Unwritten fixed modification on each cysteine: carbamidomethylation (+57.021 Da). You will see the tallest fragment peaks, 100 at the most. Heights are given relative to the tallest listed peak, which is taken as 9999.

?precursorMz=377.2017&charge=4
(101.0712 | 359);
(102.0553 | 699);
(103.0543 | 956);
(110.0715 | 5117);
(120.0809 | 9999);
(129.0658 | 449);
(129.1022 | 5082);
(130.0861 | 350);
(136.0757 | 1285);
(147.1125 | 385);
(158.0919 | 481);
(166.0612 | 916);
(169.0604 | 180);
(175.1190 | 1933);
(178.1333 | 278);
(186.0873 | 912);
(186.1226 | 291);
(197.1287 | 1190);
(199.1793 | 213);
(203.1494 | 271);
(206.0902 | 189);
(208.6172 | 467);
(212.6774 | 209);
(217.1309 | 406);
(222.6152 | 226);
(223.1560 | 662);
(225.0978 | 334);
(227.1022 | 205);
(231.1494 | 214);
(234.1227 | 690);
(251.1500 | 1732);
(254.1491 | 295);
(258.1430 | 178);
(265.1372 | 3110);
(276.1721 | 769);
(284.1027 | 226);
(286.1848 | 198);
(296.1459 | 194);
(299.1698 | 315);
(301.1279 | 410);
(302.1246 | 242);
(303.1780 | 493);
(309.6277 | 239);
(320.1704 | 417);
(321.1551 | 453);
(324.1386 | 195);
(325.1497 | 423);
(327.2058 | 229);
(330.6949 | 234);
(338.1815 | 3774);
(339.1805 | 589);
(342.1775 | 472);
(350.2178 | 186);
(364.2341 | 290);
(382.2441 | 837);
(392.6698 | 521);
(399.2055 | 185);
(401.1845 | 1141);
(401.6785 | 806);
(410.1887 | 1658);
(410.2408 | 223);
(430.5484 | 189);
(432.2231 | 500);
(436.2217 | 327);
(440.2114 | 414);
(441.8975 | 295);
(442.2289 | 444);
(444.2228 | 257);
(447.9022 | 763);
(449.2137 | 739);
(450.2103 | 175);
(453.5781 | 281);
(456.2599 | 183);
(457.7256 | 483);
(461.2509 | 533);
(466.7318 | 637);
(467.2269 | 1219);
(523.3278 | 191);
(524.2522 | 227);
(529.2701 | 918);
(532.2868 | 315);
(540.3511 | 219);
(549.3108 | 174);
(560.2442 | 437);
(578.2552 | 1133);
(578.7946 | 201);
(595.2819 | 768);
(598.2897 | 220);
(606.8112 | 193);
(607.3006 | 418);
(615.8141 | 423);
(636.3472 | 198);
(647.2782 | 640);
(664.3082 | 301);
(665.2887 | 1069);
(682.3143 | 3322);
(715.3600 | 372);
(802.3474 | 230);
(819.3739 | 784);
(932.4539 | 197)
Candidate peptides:
#1 FKGQILHSQEYR, probability 99%
Modified residues: none | Chemical formula: C68H104N20O19 | Calculated monoisotopic mass: 1504.7787 Da | Matched intensity: 62% | Backbone bonds with an ion: 10 of 11 | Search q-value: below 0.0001 | Measured neutral mass: 1504.778 Da
Ion assignments: 101.0712 (Q immonium), 102.0553 (E immonium), 110.0715 (H immonium), 120.0809 (F immonium), 136.0757 (Y immonium), 158.0919 (y1-NH3), 175.1190 (y1), 186.0873 (int(GQ)), 186.1226 (int(KG)), 222.6152 (b4-NH3++), 223.1560 (int(LH-CO)), 225.0978 (int(HS)), 251.1500 (int(LH)), 276.1721 (b2), 299.1698 (int(GQI)), 320.1704 (y2-H2O), 321.1551 (y2-NH3), 338.1815 (y2), 364.2341 (int(ILH)), 401.1845 (y6-H2O++), 401.6785 (y6-NH3++), 410.1887 (y6++), 444.2228 (b4-NH3), 449.2137 (y3-H2O), 453.5781 (y11+++), 456.2599 (b8++), 457.7256 (y7-H2O++), 461.2509 (b4), 466.7318 (y7++), 467.2269 (y3), 578.2552 (y4-NH3), 578.7946 (y9-NH3++), 595.2819 (y4), 606.8112 (y10-H2O++), 607.3006 (y10-NH3++), 615.8141 (y10++), 664.3082 (y5-H2O), 665.2887 (y5-NH3), 682.3143 (y5), 802.3474 (y6-NH3), 819.3739 (y6), 932.4539 (y7)

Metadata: Origin (species): Mus musculus. Digestion was done with trypsin.